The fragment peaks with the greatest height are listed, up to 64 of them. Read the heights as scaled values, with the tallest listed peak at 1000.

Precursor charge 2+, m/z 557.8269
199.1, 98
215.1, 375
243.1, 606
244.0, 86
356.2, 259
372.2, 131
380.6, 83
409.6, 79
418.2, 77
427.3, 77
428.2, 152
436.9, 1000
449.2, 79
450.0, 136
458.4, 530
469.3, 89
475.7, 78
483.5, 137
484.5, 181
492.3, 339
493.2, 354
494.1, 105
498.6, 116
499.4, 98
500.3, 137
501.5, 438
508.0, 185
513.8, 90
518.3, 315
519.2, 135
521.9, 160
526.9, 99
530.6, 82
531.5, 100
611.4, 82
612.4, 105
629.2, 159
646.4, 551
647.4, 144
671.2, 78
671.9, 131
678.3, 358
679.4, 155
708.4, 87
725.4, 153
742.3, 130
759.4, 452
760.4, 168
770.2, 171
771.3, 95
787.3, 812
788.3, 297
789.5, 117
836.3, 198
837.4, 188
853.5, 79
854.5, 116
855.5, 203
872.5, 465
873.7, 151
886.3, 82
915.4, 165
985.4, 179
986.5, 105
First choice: IEILKKQNE
ID confidence: 0.99
Not ruled out: -
Molecular formula: C49H87N13O16
Calculated mass: 1113.6394 Da
Error: -0.1 ppm
Intensity explained: 47%
Cleavages seen: 7 of 8
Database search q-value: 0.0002
From protein: Putative nucleosome assembly protein C36B7.08c (SPBC36B7.08c, Q9HGN2)
Protein positions: 22-30
Taxon: Schizosaccharomyces pombe
Neutral mass: 1113.639 Da
Residues whose order the peaks leave open: N8-E9
Marked peaks: 215.1 = a2; 243.1 = b2; 356.2 = b3; 372.2 = y3-H2O; 427.3 = b7++; 436.9 = y7++; 469.3 = b4; 500.3 = y4-H2O; 501.5 = y8++; 518.3 = y4; 519.2 = y4 M+1; 646.4 = y5; 647.4 = y5 M+1; 708.4 = b6-NH3; 725.4 = b6; 759.4 = y6; 760.4 = y6 M+1; 853.5 = b7; 854.5 = y7-H2O; 855.5 = y7-NH3; 872.5 = y7; 873.7 = y7 M+1

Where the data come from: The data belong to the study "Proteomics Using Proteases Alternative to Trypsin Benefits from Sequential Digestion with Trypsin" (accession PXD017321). Source species: Schizosaccharomyces pombe OY26. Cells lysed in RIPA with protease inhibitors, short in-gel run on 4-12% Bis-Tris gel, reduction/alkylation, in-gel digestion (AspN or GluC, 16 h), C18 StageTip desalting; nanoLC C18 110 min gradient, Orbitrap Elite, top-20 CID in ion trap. Enzyme used for proteolysis: Glu-C. MS2 spectra: CID, acquired on LTQ Orbitrap Elite. Expect fragment mass errors of up to 0.5 m/z.